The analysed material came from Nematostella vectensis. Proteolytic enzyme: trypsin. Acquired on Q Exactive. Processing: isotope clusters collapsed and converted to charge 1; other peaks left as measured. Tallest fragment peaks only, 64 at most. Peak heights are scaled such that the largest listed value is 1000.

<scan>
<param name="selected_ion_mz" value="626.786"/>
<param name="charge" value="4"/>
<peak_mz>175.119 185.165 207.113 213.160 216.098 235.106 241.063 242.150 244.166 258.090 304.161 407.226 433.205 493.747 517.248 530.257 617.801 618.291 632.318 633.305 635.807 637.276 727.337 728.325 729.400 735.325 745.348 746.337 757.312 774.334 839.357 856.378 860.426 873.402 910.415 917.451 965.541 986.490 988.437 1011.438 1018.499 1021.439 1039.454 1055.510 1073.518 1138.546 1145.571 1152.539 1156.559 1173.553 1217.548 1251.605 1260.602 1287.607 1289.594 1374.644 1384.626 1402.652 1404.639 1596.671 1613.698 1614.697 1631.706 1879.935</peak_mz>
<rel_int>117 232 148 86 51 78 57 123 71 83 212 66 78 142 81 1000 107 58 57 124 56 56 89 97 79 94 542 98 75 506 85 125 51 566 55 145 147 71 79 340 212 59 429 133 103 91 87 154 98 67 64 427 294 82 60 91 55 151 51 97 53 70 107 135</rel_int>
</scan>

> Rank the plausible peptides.
- C[Carbamidomethyl]PHELHVLSTNNNDQNTPEER | 0.99

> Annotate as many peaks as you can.
175.119 [y1]; 185.165 [internal-VL-28]; 213.160 [internal-VL]; 216.098 [internal-TN]; 258.090 [b2]; 304.161 [y2]; 433.205 [y3]; 493.747 [b8^2]; 517.248 [internal-HELH]; 530.257 [y4]; 635.807 [b11-18^2]; 637.276 [b5]; 727.337 [y6-18]; 728.325 [y6-17]; 745.348 [y6]; 746.337 [a6]; 774.334 [b6]; 856.378 [y7-17]; 873.402 [b7]; 986.490 [b8]; 988.437 [y8]; 1073.518 [b9]; 1156.559 [b10-18]; 1402.652 [b12]; 1613.698 [b14-18]; 1614.697 [b14-17]

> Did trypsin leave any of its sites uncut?
There are none.

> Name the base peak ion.
The ion y4 accounts for m/z 530.257: the last 4 residues (PEER), charge 1+.

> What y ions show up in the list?
y1, y2, y3, y4, y6 and y8.

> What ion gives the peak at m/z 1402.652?
The peak at m/z 1402.652 is b12: the first 12 residues (CPHELHVLSTNN), charge 1+.